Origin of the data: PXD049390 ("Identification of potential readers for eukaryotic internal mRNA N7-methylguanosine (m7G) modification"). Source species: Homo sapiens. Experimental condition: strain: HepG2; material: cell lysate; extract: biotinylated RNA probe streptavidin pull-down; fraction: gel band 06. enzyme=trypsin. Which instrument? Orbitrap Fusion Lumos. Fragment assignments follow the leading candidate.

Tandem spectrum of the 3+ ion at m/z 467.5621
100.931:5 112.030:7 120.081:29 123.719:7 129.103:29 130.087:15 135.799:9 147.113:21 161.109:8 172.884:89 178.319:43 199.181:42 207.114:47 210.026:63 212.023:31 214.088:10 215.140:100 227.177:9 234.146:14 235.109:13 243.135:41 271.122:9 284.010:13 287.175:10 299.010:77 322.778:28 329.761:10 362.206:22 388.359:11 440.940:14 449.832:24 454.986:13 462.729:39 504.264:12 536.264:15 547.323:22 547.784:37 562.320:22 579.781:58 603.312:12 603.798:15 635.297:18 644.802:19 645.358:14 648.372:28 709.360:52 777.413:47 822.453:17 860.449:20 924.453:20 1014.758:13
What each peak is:
| m/z | ion |
|---|---|
| 120.081 | F immonium |
| 129.103 | y1-H2O |
| 130.087 | y1-NH3 |
| 147.113 | y1 |
| 215.140 | a2 |
| 234.146 | y2 |
| 243.135 | b2 |
| 287.175 | y3-H2O |
| 362.206 | y4 |
| 462.729 | y9²⁺ |
| 504.264 | y10-CH4SO²⁺ |
| 536.264 | y10²⁺ |
| 547.323 | y6 |
| 547.784 | y11-CH4SO²⁺ |
| 579.781 | y11²⁺ |
| 635.297 | y12-H2O²⁺ |
| 648.372 | y7 |
| 777.413 | y8 |
| 860.449 | y9-CH4SO |
| 924.453 | y9 |
Peptide call: LESFM(ox)ETGKGASK (99%)
Theoretical neutral mass: 1399.6653 Da
Precursor mass error: -0.6 ppm
Explained intensity: 45%
Cleavages seen: 9 of 12
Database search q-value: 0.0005
Protein: Interferon-inducible double-stranded RNA-dependent protein kinase activator A (PRKRA, O75569)
Taxon: Homo sapiens